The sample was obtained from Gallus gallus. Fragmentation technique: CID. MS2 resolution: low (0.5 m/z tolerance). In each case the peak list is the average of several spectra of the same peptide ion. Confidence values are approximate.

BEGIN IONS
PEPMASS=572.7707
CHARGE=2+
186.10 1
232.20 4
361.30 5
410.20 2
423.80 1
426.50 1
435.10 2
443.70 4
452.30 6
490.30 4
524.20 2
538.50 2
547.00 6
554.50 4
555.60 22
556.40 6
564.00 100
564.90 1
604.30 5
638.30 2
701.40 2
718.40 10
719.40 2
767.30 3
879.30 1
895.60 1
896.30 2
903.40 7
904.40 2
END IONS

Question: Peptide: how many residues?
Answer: Peptide length = 10 residues.

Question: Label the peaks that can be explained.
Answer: 232.20: y2 +GR, 361.30: y3 +E, 490.30: y4 +E, 604.30: y5 +N, 718.40: y6 +N, 903.40: y8 +GQ, 452.30: y8++, 410.20: b4-NH3, 524.20: b5-NH3, 638.30: b6-NH3, 767.30: b7-NH3, 896.30: b8-NH3, 564.00: p-H2O++, 719.40: y6 isotope, 904.40: y8 isotope

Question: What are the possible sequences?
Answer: QLGQNNEEGR [confident, 99%]

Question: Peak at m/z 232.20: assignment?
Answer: Ion y2 is the peak at m/z 232.20: the last 2 residues (GR), charge 1+.

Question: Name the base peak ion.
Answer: The identity of the m/z 564.00 peak is p-H2O++: the whole peptide after loss of water.